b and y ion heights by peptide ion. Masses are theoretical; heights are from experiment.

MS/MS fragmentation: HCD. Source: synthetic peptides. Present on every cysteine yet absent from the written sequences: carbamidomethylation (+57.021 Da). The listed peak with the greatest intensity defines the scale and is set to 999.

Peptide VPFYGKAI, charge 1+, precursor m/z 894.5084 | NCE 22
388.255 167 y4
507.260 122 b4
551.319 279 y5
692.377 999 b6
698.387 159 y6
763.414 842 b7
795.440 290 y7

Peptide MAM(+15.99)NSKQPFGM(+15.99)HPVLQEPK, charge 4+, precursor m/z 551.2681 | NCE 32
147.113 130 y1
203.085 97 b2
244.166 572 y2
340.149 22 b6^2
350.120 57 b3
373.208 23 y3
405.740 209 y7^2
465.908 92 y12^3
474.269 73 y8^2
501.267 55 y4
551.292 999 y14^3
576.298 171 y10^2
580.303 36 y15^3
614.351 116 y5
618.317 100 y16^3
649.832 132 y11^2
667.329 180 y17^3
679.290 73 b6
685.987 51 b18^3
691.008 202 y18^3
698.358 520 y12^2
713.419 57 y6
807.349 36 b7
810.472 322 y7
915.428 47 b16^2

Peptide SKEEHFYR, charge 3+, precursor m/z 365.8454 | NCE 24
175.119 151 y1
216.134 124 b2
243.129 118 y3^2
306.143 249 b5^2
311.658 533 y4^2
338.182 517 y2
345.177 99 b3
376.180 165 y5^2
379.677 15 b6^2
440.701 742 y6^2
474.219 32 b4
485.251 999 y3
504.749 406 y7^2
611.278 130 b5
622.310 172 y4
751.352 67 y5
880.395 52 y6

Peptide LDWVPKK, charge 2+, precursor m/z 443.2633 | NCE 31
147.113 165 y1
229.118 262 b2
275.208 55 y2
329.208 74 y5^2
372.261 999 y3
386.721 43 y6^2
415.198 116 b3
471.329 205 y4
514.266 28 b4
611.319 10 b5
657.408 362 y5
772.435 386 y6

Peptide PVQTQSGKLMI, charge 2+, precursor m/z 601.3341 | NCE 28
132.102 329 y1
197.128 999 b2
263.142 820 y2
325.187 979 b3
376.226 82 y3
413.725 80 b8^2
426.235 301 b4
470.267 783 b9^2
503.273 183 y9^2
535.787 482 b10^2
554.293 354 b5
561.343 127 y5
641.325 85 b6
648.375 414 y6
698.347 160 b7
776.433 188 y7
826.442 489 b8
877.481 442 y8
939.526 546 b9
1005.540 284 y9
1104.608 156 y10

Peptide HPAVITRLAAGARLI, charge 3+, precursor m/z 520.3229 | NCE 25
132.102 63 y1
235.119 373 b2
245.186 6 y2
300.695 6 y6^2
306.156 17 b3
388.232 15 b7^2
405.224 10 b4
444.774 7 b8^2
470.806 5 y9^2
480.293 14 b9^2
515.811 5 b10^2
521.330 36 y10^2
529.346 19 y5
544.322 5 b11^2
577.872 85 y11^2
600.383 16 y6
627.406 150 y12^2
662.925 557 y13^2
671.420 14 y7
711.451 999 y14^2
784.504 11 y8

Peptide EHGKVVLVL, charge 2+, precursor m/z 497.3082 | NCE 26
132.102 406 y1
231.170 902 y2
267.109 396 b2
382.227 414 b7^2
431.761 999 b8^2
432.787 339 y8^2
551.294 127 b5
650.362 207 b6
727.508 494 y7
763.446 609 b7
862.515 118 b8

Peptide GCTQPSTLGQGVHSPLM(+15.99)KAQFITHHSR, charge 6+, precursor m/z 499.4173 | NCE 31
175.119 667 y1
200.109 259 y3^2
218.059 771 b2
262.151 284 y2
268.638 215 y4^2
319.107 55 b3
319.162 85 y5^2
375.704 65 y6^2
399.210 585 y3
447.166 262 b4
449.238 187 y7^2
513.267 102 y8^2
527.949 97 y13^3
536.269 442 y4
548.786 397 y9^2
556.959 90 y14^3
602.646 300 y15^3
612.833 302 y10^2
637.316 999 y5
654.676 223 y17^3
686.351 202 y11^2
716.369 671 y19^3
750.401 328 y6
791.420 427 y13^2
834.936 241 y14^2
897.469 355 y7
903.465 100 y15^2
1025.528 254 y8
1096.565 177 y9

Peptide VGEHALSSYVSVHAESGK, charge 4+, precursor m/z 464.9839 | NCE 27
147.113 187 y1
157.097 29 b2
212.103 31 b4^2
291.166 106 y3
314.656 189 y6^2
407.706 270 y8^2
455.233 37 y13^3
456.230 126 b13^3
457.241 329 y9^2
491.246 110 y5
494.236 32 b5
524.599 168 y15^3
538.772 225 y10^2
582.288 148 y11^2
586.620 999 y17^3
607.320 55 b6
625.804 262 y12^2
628.305 237 y6
682.346 153 y13^2
717.865 60 y14^2
781.384 57 b8
814.405 297 y8
913.474 59 y9

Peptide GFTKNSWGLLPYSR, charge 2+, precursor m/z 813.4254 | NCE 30
175.119 84 y1
205.097 148 b2
262.151 65 y2
306.145 104 b3
425.214 48 y3
434.240 41 b4
522.267 999 y4
548.283 159 b5
635.351 330 y5
660.857 274 y11^2
682.854 10 b12^2
711.380 217 y12^2
748.435 144 y6
784.915 25 y13^2
805.457 841 y7
821.394 69 b7
878.416 15 b8
991.536 485 y8
1078.568 602 y9
1104.584 136 b10
1192.611 855 y10
1201.636 11 b11
1320.706 112 y11
1364.700 12 b12
1421.754 42 y12
1451.732 9 b13

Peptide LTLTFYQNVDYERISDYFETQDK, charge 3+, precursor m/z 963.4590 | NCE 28
147.113 72 y1
215.139 546 b2
262.140 59 y2
429.271 160 b4
491.246 139 y4
620.289 87 y5
767.357 129 y6
847.389 126 y13^2
904.902 288 y14^2
930.420 224 y7
954.437 281 y15^2
1011.458 453 y16^2
1075.487 522 y17^2
1157.019 999 y18^2
1230.553 758 y19^2
1281.077 647 y20^2
1337.619 194 y21^2

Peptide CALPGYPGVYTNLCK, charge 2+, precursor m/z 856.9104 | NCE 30
147.113 50 y1
232.075 868 b2
307.143 115 y2
345.159 697 b3
526.266 154 y9^2
534.270 47 y4
635.318 134 y5
662.297 181 b6
684.834 510 y12^2
741.376 204 y13^2
798.381 151 y6
1051.524 999 y9
1271.609 120 y11
1368.662 830 y12